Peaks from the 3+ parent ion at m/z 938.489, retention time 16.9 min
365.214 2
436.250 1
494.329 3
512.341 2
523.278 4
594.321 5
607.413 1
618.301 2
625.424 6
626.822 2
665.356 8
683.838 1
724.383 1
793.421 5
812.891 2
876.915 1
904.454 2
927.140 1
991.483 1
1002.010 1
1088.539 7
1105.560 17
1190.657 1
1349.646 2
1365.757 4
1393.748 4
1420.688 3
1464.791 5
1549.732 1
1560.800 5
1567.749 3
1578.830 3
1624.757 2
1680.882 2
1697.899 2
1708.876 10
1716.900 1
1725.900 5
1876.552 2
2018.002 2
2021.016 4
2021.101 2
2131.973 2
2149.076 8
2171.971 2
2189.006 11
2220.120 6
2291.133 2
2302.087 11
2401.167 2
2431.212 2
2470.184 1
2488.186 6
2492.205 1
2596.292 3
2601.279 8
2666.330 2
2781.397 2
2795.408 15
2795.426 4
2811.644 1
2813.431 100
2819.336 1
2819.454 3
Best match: VLLSVLGNHQGAGFANFPSQ(-nh3)QAASAFAK (favoured)
Observed mass: 2812.445 Da
Interpreted peaks:
m/z 365.214: y3
m/z 436.250: y4
m/z 523.278: y5
m/z 594.321: y6
m/z 665.356: y7
m/z 793.421: y8
m/z 904.454: y9
m/z 991.483: y10
m/z 1088.539: y11
m/z 618.301: y12^2
m/z 1349.646: y13
m/z 1420.688: y14
m/z 1567.749: y15
m/z 1624.757: y16
m/z 812.891: y16^2
m/z 876.915: y18^2
m/z 2131.973: y21
m/z 2189.006: y22
m/z 2302.087: y23
m/z 2401.167: y24
m/z 2488.186: y25
m/z 2601.279: y26
m/z 512.341: b5
m/z 625.424: b6
m/z 1393.748: b14
m/z 1464.791: b15
m/z 1578.830: b16
m/z 1725.900: b17
m/z 2021.016: b20
m/z 2149.076: b21
m/z 2220.120: b22
m/z 2291.133: b23
m/z 2596.292: b26
m/z 1549.732: y15-18
m/z 2171.971: y22-17
m/z 2470.184: y25-18
m/z 494.329: b5-18
m/z 607.413: b6-18
m/z 724.383: b15-17^2
m/z 1560.800: b16-18
m/z 1708.876: b17-17
m/z 1002.010: b20-18^2
m/z 2431.212: b25-18
m/z 1365.757: a14
m/z 1697.899: a17
m/z 2813.431: precursor

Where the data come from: Peptides were produced with trypsin as the protease. The peptide ions were fragmented by CID; the mass spectrometer was timsTOF Pro.